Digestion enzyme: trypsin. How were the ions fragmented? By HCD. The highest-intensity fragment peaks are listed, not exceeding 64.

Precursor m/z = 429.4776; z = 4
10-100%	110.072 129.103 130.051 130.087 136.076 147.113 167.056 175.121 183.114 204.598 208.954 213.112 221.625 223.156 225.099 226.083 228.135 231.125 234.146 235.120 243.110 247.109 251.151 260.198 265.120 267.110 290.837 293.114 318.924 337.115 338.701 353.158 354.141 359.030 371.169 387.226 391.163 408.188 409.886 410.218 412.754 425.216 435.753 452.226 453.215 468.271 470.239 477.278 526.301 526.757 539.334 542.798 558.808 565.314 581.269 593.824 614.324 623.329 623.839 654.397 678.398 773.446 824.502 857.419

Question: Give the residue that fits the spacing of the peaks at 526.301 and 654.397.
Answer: Observed 128.096, residue mass 128.095, matched to lysine (K).

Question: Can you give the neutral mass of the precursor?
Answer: Take the m/z, subtract 1.00728, multiply what remains by 4, and you get 1713.881 Da.

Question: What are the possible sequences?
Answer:
#1 QNQVEYEGLKHEIK: 99%

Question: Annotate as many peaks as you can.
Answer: imm H = 110.072, y1-H2O = 129.103, y1-NH3 = 130.087, imm Y = 136.076, y1 = 147.113, b2-H2O = 225.099, b2-NH3 = 226.083, int(QV) = 228.135, b2 = 243.110, y2 = 260.198, int(EY-CO) = 265.120, int(HE) = 267.110, int(EY) = 293.114, b3-H2O = 353.158, b3-NH3 = 354.141, b3 = 371.169, y7 2+ = 412.754, parent-NH3 4+ = 425.216, b4-H2O = 452.226, b4-NH3 = 453.215, y8-H2O 2+ = 468.271, b4 = 470.239, y8 2+ = 477.278, y4 = 526.301, y9 2+ = 558.808, b5-H2O = 581.269, y10-H2O 2+ = 614.324, y10 2+ = 623.329, y5 = 654.397, y7 = 824.502

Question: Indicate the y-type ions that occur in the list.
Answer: y1, y2, y4, y5, y7, y8, y9 and y10.

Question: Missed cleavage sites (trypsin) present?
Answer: missed=1; after K10.

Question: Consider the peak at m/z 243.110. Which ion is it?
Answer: Ion: b2. m/z: 243.110. Corresponds to the first 2 residues (QN), charge 1+.